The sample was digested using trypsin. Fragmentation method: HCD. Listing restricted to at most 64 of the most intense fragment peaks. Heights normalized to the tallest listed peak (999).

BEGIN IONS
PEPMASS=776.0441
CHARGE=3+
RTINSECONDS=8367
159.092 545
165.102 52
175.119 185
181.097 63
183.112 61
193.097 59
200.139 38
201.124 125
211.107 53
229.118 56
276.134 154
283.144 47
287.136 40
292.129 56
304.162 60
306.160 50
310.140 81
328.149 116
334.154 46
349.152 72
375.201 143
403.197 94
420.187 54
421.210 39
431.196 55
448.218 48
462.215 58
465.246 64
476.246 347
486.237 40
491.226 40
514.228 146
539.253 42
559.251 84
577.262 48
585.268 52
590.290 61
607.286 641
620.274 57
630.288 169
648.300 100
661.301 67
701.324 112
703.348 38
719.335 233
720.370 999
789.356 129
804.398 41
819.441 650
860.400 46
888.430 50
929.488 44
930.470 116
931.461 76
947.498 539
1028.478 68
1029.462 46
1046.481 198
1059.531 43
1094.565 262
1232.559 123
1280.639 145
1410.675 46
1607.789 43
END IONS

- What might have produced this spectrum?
  EVGYQAAPTEWFQVLMTAER - firm, 99%

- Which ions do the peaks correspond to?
  159.092 → imm(W)
175.119 → y1
201.124 → a2
211.107 → b2-H2O
229.118 → b2
276.134 → int(FQ)
287.136 → y2-NH3
292.129 → int(YQ)
304.162 → y2
306.160 → int(WF-CO)
310.140 → int(PTE-H2O)
328.149 → int(PTE)
334.154 → int(WF)
349.152 → int(GYQ)
375.201 → y3
420.187 → int(GYQA)
431.196 → b4-H2O
448.218 → int(VGYQ)
462.215 → int(WFQ)
465.246 → y8-H2O^2
476.246 → y4
514.228 → int(PTEW)
559.251 → b5-H2O
577.262 → b5
607.286 → y5
630.288 → b6-H2O
648.300 → b6
661.301 → int(PTEWF)
701.324 → b7-H2O
703.348 → y6-NH3
719.335 → b7
720.370 → y6
789.356 → int(PTEWFQ)
804.398 → y13^2
819.441 → y7
929.488 → y8-H2O
930.470 → y8-NH3
947.498 → y8
1028.478 → b10-H2O
1029.462 → b10-NH3
1046.481 → b10
1094.565 → y9
1232.559 → b11
1280.639 → y10
1607.789 → y13

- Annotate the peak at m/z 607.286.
  m/z 607.286 is due to y5, that is, the last 5 residues (MTAER), charge 1+.

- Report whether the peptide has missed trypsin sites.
  The peptide contains none.

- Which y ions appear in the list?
  y1, y2, y3, y4, y5, y6, y7, y8, y9, y10 and y13.

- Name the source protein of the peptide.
  Uncharacterized protein (B9G79_04970, A0A1Z3N688, Bdellovibrio bacteriovorus), residues 35 to 54.